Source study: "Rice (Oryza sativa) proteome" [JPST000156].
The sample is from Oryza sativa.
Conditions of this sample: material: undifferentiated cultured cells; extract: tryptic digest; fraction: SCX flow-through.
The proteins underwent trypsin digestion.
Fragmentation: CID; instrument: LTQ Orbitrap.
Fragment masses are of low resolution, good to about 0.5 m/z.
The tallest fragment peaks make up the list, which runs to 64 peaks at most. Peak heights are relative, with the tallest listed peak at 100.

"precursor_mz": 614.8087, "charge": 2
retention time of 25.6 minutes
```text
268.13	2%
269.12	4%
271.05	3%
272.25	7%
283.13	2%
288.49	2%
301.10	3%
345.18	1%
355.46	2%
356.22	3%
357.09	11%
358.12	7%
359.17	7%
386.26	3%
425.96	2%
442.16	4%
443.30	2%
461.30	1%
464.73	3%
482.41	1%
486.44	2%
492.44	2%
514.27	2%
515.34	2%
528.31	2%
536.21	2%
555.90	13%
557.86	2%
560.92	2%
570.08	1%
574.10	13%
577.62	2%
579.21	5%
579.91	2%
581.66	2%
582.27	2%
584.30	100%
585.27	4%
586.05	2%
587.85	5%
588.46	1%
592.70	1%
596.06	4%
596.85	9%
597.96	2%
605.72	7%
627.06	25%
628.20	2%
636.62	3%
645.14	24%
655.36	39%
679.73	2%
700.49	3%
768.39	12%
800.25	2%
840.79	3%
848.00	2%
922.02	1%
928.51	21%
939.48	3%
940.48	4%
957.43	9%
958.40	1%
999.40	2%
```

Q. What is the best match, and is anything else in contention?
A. GGSVC(cam)LAPTNPR
Conf.: 99%

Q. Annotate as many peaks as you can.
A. 584.30 is y_5 | 655.36 is y_6 | 645.14 is b_7 | 928.51 is y_8 | 574.10 is b_6 | 768.39 is y_7 | 957.43 is b_10 | 272.25 is y_2 | 940.48 is b_10-NH3 | 585.27 is y_5+i | 939.48 is b_10-H2O | 386.26 is y_3 | 301.10 is b_4 | 464.73 is y_8^2 | 557.86 is y_10^2 | 958.40 is b_10+i

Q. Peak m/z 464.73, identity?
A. m/z 464.73 represents y_8^2, namely the last 8 residues (CLAPTNPR), charge 2+.

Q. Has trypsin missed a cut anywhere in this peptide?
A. No.

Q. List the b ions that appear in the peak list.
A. b4, b6, b7 and b10.